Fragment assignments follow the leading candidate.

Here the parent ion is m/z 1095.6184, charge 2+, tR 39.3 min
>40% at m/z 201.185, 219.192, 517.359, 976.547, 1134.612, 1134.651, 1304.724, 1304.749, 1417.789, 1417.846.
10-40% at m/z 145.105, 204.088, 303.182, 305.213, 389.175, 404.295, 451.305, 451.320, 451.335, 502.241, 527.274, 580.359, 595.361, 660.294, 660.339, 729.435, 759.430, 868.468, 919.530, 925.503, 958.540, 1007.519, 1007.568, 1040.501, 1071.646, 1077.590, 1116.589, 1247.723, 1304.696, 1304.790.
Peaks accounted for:
* 451.320 = y1
* 580.359 = y2
* 919.530 = y5
* 976.547 = y6
* 1077.590 = y7
* 1134.612 = y8
* 1247.723 = y9
* 1304.724 = y10
* 1417.846 = y11
* 958.540 = y6-18
* 1116.589 = y8-18
* 1007.568 = y17-18^2+
* 527.274 = b6-18
* 868.468 = b9-18
* 925.503 = b10-18
Best hit: SALSSVDIIGLGTGPELEK[iTRAQ8plex]
How sure: 0.99
Mods: an iTRAQ 8-plex tag on K19; Elemental formula: C89[13C]7H164N23[15N]O33; Calculated mass: 2189.2098 Da; Matched intensity: 40%; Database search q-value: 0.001; Observed mass: 2189.222 Da; Order not shown by the fragments: S1-I8, P15-L17

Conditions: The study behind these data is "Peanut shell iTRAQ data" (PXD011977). The sample comes from Arachis hypogaea. Experimental condition: run type: fraction series; material: shell; extract: high-pH reversed-phase peptide fraction; itraq channels: mixed treatment conditions. The protein sample was treated with trypsin for digestion. Data acquired on TripleTOF 5600.